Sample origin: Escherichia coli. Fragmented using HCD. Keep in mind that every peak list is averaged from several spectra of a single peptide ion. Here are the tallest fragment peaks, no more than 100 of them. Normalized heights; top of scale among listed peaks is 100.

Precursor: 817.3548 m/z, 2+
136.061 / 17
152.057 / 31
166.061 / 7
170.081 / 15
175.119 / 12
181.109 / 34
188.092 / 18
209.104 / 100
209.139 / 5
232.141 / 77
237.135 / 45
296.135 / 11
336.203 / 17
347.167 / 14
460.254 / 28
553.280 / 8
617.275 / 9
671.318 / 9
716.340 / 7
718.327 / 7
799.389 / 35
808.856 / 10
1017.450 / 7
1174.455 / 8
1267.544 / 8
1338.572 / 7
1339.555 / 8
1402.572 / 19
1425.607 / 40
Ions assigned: 175.119 is y1; 181.109 is a2; 209.104 is b2; 232.141 is y2; 296.135 is b3; 347.167 is y3; 460.254 is y4; 617.275 is b6; 808.856 is p-17^2; 1017.450 is y9; 1174.455 is b11; 1267.544 is y11; 1338.572 is y12; 1339.555 is y12+i; 1402.572 is b13; 1425.607 is y13
Sequence: HASASYSMSHDLN[+0.9840]GR
Confidence: 99%
Chemical formula: C66H100N22O25S
Calculated mass: 1632.6951 Da